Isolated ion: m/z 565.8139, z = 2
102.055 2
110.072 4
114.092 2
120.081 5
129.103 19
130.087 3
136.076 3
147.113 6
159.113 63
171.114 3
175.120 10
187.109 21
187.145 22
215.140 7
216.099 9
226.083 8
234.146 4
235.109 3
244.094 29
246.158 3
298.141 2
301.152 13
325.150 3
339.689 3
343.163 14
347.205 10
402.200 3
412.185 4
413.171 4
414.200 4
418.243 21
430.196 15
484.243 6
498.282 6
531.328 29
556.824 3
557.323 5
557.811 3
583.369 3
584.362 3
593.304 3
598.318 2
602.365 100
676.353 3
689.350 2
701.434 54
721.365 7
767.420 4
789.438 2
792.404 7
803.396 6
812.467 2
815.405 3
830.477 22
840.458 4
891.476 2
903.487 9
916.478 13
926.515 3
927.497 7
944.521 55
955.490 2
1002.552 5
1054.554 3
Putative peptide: SVNEVALATAR (0.99)
Molecular formula: C47H83N15O17 | Precursor mass error: +3.6 ppm | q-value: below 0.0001 | Protein's organism: Nitratidesulfovibrio vulgaris | Neutral mass: 1129.613 Da | Stretches of unproven order: S1-V2
Ion assignments: y6 (602.365), a2 (159.113), y9 (944.521), y7 (701.434), internal-NE (244.094), y5 (531.328), y8 (830.477), b2 (187.109), y4 (418.243), b4 (430.196), internal-VNE (343.163), b3 (301.152), y3 (347.205), y1 (175.120), internal-NE-28 (216.099), internal-NE-18 (226.083), y9-17 (927.497), b4-18 (412.185), b4-17 (413.171), internal-NEVA (414.200), a4 (402.200), internal-VA (171.114), y9-18 (926.515), y2 (246.158), internal-VNE-18 (325.150), E immonium (102.055), y8-18 (812.467)
Likely also present: EHKPSLIVAGASAYPR (3+), giving y5 (593.304), y7 (721.365), y8 (792.404), y9 (891.476)

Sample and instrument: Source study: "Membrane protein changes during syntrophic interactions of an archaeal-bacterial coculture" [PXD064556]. Organisms in this study: Nitratidesulfovibrio vulgaris str. Hildenborough and Methanococcus maripaludis S2. The sample: material: whole cells; medium: CCMA medium, anaerobic, 37 °C; time: stationary phase. Protease used: trypsin. Mass spectrometer: Orbitrap Exploris 480. Fragmentation method: HCD.